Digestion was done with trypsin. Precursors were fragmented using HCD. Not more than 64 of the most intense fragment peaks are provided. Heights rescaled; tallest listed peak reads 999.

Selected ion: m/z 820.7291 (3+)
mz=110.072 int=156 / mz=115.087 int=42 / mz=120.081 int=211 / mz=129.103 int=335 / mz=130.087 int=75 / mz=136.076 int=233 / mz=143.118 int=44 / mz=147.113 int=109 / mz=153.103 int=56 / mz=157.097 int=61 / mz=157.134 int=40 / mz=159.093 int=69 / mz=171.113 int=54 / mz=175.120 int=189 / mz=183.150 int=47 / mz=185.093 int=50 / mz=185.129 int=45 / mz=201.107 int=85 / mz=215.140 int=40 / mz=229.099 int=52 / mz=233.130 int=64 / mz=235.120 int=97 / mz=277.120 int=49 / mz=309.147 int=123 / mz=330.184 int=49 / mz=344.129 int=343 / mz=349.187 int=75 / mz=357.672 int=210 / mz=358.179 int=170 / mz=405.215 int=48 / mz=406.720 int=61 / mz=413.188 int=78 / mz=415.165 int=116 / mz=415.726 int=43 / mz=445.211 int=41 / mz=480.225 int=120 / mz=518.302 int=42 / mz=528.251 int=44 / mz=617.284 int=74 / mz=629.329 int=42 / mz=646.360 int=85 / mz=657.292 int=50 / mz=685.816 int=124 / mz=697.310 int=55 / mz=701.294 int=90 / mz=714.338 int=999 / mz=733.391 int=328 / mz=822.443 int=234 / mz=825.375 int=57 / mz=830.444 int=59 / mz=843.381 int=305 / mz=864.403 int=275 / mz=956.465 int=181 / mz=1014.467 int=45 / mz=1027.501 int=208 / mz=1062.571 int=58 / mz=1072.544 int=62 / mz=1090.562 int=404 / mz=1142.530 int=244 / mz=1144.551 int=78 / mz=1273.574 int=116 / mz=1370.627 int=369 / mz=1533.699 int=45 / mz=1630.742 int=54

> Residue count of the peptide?
Length: 21 residues.

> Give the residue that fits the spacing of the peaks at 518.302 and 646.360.
It works out to 128.058, which fits glutamine (Q) (residue mass 128.059).

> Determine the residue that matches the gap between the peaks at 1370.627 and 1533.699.
gap=163.072; residue=tyrosine (Y); residue mass=163.063

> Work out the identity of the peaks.
| m/z | ion |
|---|---|
| 175.12 | y1 +R |
| 349.19 | y3 +SS |
| 480.23 | y4 +M |
| 617.28 | y5 +H |
| 309.15 | y5^2 |
| 714.34 | y6 +P |
| 357.67 | y6^2 |
| 843.38 | y7 +E |
| 956.47 | y8 +L |
| 1027.50 | y9 +A |
| 1142.53 | y10 +D |
| 1273.57 | y11 +M |
| 1370.63 | y12 +P |
| 685.82 | y12^2 |
| 1533.70 | y13 +Y |
| 1630.74 | y14 +P |
| 864.40 | y15^2 +P |
| 405.22 | b3 +KFE |
| 518.30 | b4 +L |
| 646.36 | b5 +Q |
| 733.39 | b6 +S |
| 830.44 | b7 +P |
| 415.73 | b7^2 |
| 1090.56 | b9 +PY |
| 697.31 | y6-NH3 |
| 825.38 | y7-H2O |
| 413.19 | y7-H2O^2 |
| 629.33 | b5-NH3 |
| 406.72 | b7-H2O^2 |
| 1072.54 | b9-H2O |
| 1062.57 | a9 |
| 157.10 | internal SP-CO |
| 157.13 | internal AL-CO |
| 185.09 | internal SP |
| 185.13 | internal AL |
| 235.12 | internal PH |
| 277.12 | internal FE |
| 344.13 | internal PMD |
| 358.18 | internal PPY |
| 415.17 | internal PMDA |
| 445.21 | internal SPPY |
| 528.25 | internal PMDAL |
| 657.29 | internal PMDALE |
| 110.07 | imm. H |
| 120.08 | imm. F |
| 136.08 | imm. Y |

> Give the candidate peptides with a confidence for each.
KFELQSPPYPMDALEPHMSSR
Match confidence: near certain, 99%

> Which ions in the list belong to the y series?
y1, y3, y4, y5, y6, y7, y8, y9, y10, y11, y12, y13, y14 and y15.

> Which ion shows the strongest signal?
The ion observed at m/z 714.338 is y6. It represents the last 6 residues (PHMSSR), charge 1+.

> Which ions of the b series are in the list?
b3, b4, b5, b6, b7 and b9.

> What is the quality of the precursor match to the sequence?
Calculation gives m/z 820.7277, hence an error of +1.7 ppm.